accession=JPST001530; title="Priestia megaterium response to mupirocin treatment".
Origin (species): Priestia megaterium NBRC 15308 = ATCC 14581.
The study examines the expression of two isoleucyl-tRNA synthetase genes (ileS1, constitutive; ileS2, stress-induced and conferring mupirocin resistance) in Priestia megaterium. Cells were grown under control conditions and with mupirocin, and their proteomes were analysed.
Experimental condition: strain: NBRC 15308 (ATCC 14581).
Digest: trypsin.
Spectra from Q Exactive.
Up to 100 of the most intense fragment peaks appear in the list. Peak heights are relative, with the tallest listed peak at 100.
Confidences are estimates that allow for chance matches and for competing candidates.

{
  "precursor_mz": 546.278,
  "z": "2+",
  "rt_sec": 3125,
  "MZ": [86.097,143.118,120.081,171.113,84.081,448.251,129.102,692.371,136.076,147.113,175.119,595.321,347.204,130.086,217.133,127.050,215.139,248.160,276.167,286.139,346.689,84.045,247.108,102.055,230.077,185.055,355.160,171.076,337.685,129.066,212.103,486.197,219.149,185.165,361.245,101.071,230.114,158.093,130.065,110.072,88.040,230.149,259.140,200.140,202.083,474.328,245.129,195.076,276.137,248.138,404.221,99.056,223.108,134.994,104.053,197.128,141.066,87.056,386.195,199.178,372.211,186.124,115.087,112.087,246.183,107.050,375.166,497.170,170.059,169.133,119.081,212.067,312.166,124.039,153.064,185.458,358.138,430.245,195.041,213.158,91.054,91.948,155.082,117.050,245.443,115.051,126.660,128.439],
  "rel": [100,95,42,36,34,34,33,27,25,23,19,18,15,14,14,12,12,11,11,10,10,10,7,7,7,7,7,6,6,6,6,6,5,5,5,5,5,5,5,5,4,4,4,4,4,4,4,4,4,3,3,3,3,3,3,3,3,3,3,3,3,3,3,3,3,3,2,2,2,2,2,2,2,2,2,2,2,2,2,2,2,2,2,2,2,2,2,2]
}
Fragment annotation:
86.097,immonium L/I
87.056,immonium N
88.040,immonium D
112.087,immonium R-NH3
120.081,immonium F
143.118,a2
158.093,y1-NH3
171.113,b2
175.119,y1
202.083,internal DN-CO
212.103,internal NP
217.133,internal PF-CO
230.077,internal DN
245.129,internal PF
259.140,y2-NH3
276.167,y2
286.139,b3
337.685,y6-H2O(2+)
346.689,y6(2+)
347.204,y3
430.245,y4-H2O
448.251,y4
595.321,y5
692.371,y6
Best hit: GLDNPFTATR
How sure: 99%
Formula: C47H74N14O16
Calculated monoisotopic mass: 1090.5407 Da
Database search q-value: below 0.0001
Residues whose order the peaks leave open: G1-L2